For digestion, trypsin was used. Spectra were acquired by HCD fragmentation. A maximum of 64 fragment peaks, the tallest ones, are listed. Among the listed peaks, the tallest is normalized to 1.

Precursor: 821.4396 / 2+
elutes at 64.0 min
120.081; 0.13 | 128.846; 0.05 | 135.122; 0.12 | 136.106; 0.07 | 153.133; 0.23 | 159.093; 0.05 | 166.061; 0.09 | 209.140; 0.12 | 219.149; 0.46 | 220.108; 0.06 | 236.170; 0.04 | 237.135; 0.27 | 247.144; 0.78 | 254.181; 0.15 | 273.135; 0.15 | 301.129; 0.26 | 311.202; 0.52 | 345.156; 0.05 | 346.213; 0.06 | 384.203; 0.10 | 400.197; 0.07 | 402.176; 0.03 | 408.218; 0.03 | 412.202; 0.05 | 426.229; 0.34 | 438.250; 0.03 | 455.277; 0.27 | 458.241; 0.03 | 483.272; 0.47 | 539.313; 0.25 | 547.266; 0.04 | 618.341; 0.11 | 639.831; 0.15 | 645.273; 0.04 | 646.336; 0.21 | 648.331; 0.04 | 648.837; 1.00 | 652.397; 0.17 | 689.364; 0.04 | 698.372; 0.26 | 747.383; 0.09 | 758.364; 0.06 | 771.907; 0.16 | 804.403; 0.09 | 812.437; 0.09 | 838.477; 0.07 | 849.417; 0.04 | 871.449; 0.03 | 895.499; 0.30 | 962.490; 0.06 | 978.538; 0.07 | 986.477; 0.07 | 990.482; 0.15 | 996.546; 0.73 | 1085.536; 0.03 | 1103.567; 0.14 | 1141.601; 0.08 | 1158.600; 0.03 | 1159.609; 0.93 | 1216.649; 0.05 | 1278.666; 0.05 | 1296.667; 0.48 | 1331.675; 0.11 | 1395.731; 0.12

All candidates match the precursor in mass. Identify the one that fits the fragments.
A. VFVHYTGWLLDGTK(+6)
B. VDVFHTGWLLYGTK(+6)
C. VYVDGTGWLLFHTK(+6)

A, which is VFVHYTGWLLDGTK(+6). Matched b and y ions per candidate: 25 for A, 5 for B and 3 for C.

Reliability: high
Peak identities: 120.08 is F immonium | 135.12 is y1-18 | 136.11 is y1-17 | 153.13 is y1 | 159.09 is W immonium | 209.14 is int. VH-28 | 219.15 is a2 | 236.17 is y2-18 | 237.14 is int. VH | 247.14 is b2 | 254.18 is y2 | 273.14 is int. HY-28 | 301.13 is int. HY | 311.20 is y3 | 345.16 is int. TGW | 346.21 is b3 | 384.20 is int. FVH | 400.20 is int. VHY | 402.18 is int. HYT | 408.22 is y4-18 | 426.23 is y4 | 455.28 is a4 | 458.24 is int. TGWL | 483.27 is b4 | 539.31 is y5 | 547.27 is int. FVHY | 618.34 is a5 | 639.83 is y11-18^2 | 646.34 is b5 | 648.84 is y11^2 | 652.40 is y6 | 689.36 is y12-18^2 | 698.37 is y12^2 | 747.38 is b6 | 771.91 is y13^2 | 804.40 is b7 | 812.44 is prec-18^2 | 838.48 is y7 | 895.50 is y8 | 962.49 is a8 | 978.54 is y9-18 | 990.48 is b8 | 996.55 is y9 | 1103.57 is b9 | 1141.60 is y10-18 | 1159.61 is y10 | 1216.65 is b10 | 1278.67 is y11-18 | 1296.67 is y11 | 1331.68 is b11 | 1395.73 is y12